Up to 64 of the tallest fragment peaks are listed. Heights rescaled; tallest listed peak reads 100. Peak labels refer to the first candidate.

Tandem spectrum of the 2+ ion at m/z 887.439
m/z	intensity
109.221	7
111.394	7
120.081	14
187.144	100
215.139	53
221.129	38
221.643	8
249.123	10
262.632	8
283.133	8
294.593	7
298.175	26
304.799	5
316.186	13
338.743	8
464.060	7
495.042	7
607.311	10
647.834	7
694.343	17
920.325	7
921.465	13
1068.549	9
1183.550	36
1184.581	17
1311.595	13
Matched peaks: no ion series assigned
Sequence: no peptide assigned
Neutral mass: 1772.863 Da

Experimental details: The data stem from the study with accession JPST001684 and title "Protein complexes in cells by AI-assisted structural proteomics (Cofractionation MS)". Taxonomy: Bacillus subtilis subsp. subtilis str. 168. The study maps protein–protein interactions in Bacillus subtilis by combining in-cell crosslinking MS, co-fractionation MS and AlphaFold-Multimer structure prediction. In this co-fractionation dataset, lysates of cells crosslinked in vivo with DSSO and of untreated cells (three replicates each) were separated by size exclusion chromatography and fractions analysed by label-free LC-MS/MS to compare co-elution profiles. Sample details: strain: 168. Proteolysis was carried out with trypsin. The instrument used was Q Exactive.